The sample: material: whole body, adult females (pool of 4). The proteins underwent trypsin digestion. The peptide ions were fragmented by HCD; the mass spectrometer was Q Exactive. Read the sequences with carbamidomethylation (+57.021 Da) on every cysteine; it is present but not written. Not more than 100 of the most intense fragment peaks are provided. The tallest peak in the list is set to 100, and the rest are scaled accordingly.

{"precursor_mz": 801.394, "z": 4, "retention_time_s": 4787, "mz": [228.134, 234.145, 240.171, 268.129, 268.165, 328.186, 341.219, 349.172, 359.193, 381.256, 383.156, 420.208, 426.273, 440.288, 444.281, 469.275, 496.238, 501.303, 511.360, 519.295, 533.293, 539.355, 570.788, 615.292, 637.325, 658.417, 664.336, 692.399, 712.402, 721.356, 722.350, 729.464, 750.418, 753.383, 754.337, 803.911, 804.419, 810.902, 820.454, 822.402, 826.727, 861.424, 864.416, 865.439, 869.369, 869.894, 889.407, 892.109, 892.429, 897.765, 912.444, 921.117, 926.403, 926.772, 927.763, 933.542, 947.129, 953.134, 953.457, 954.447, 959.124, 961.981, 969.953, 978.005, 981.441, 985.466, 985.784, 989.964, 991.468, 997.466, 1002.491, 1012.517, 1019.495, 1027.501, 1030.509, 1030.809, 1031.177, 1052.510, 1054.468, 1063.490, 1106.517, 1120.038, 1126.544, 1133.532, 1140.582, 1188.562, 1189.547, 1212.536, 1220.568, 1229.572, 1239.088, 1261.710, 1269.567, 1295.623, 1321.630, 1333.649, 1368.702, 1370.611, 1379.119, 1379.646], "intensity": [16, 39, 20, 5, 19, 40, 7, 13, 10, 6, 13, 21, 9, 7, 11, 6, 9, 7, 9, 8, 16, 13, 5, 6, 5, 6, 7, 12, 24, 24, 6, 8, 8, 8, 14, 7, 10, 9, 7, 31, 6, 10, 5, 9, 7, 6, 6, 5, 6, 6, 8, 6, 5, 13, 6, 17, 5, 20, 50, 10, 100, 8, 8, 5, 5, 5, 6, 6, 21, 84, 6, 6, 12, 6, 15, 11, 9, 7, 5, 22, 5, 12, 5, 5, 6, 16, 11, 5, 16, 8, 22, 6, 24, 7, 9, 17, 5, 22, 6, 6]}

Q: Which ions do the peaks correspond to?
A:
234.15  y2
349.17  y3
420.21  y4
533.29  y5
664.34  y6
721.36  y7
822.40  y8
953.46  y9
1052.51  y10
1212.54  y11
1269.57  y12
1370.61  y13
754.34  y14++
869.37  y16++
989.96  y18++
1063.49  y19++
1120.04  y20++
1188.56  y21++
1239.09  y22++
1295.62  y23++
897.77  y24+++
926.77  y25+++
959.12  y26+++
997.47  y27+++
1030.51  y28+++
328.19  b3
1019.50  b28+++
981.44  y18-NH3++
1054.47  y19-H2O++

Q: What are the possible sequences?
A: LVDPSTITHLFQLTEHTGCVMTGMIADSK
ID confidence: very high
Lower-ranked matches: none

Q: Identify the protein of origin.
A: Proteasome subunit alpha type (PSYICH_LOCUS7971, A0A9P0CYB7), residues 60 to 88.

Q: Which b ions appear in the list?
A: b3 and b28.

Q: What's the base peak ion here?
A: The signal at m/z 959.124 corresponds to y26+++, namely the last 26 residues (PSTITHLFQLTEHTGCVMTGMIADSK), charge 3+.

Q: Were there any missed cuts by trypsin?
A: No.